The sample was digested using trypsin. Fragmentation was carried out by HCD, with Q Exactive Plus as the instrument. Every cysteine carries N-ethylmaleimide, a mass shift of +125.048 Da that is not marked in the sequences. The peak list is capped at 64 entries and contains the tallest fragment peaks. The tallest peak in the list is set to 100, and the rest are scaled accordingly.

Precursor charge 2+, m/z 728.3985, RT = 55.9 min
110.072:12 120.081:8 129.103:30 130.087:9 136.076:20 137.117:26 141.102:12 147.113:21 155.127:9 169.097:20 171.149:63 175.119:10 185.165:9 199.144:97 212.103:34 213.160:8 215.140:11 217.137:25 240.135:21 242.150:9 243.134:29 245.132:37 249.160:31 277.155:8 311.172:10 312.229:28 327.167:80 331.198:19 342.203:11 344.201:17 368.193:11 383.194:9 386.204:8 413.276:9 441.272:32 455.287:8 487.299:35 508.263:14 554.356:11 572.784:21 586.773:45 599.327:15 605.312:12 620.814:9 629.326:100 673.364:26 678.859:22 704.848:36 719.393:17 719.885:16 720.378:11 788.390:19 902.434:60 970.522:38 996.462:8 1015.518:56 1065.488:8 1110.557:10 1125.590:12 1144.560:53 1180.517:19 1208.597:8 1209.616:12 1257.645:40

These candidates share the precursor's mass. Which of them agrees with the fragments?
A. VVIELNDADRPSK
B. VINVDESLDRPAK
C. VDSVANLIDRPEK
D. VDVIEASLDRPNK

Selected: A, VVIELNDADRPSK. In terms of matched b and y ions, the counts are 18 for A, 3 for B, 2 for C and 3 for D.

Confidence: almost certain, 99%
Assignments:
147.113 → y1+
331.198 → y3+
487.299 → y4+
673.364 → y6+
788.390 → y7+
902.434 → y8+
1015.518 → y9+
508.263 → y9++
1144.560 → y10+
572.784 → y10++
1257.645 → y11+
629.326 → y11++
678.859 → y12++
199.144 → b2+
312.229 → b3+
441.272 → b4+
554.356 → b5+
1125.590 → b10+
129.103 → y1-H2O+
130.087 → y1-NH3+
620.814 → y11-NH3++
171.149 → a2+
413.276 → a4+
719.393 → p-H2O++
719.885 → p-NH3++
185.165 → int(VI-CO)
213.160 → int(VI)
215.140 → int(IE-CO)
243.134 → int(IE)
342.203 → int(VIE)
455.287 → int(VIEL)